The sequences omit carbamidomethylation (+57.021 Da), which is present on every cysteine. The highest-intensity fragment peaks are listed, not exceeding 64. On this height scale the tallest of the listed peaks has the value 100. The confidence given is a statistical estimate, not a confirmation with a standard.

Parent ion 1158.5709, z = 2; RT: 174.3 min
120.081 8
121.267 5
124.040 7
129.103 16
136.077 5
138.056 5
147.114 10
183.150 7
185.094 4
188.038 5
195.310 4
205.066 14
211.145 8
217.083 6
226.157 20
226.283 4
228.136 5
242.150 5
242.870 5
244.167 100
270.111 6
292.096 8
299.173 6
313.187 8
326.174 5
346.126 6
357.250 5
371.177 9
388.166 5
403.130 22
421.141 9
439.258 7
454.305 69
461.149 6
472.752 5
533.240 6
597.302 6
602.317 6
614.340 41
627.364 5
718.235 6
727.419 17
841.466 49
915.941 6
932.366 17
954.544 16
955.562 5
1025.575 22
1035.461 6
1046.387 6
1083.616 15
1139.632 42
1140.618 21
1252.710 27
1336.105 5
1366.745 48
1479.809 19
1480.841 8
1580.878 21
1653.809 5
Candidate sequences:
* GM(+15.99)SEEDATLNLNAINLCPLPK (firm)
Mods: oxidation on M2
Molecular formula: C97H162N26O35S2
Monoisotopic mass: 2315.1137 Da
Error: +5.8 ppm
Intensity explained: 78%
Cleavages seen: 17 of 20
From protein: Fructose-bisphosphate aldolase B (ALDOB, P05062)
Residues: 274-294
Organism: Homo sapiens
Measured neutral mass: 2315.127 Da
Stretches of unproven order: G1-M2, E5-A7
Peak identities:
mz,ion
147.114,y1
244.167,y2
357.250,y3
454.305,y4
614.340,y5
727.419,y6
841.466,y7
954.544,y8
1025.575,y9
1139.632,y10
1252.710,y11
1366.745,y12
1479.809,y13
1580.878,y14
205.066,b2
292.096,b3
421.141,b4
129.103,y1-H2O
226.157,y2-H2O
597.302,y5-NH3
403.130,b4-H2O
718.235,b7-H2O
932.366,b9-H2O
183.150,internal-PL-CO
211.145,internal-PL
217.083,internal-SE
228.136,internal-LN
299.173,internal-LNA
346.126,internal-SEE
371.177,internal-LCP
388.166,internal-NLC
461.149,internal-SEED

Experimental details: Source organism: Homo sapiens. Peptides were fragmented with HCD.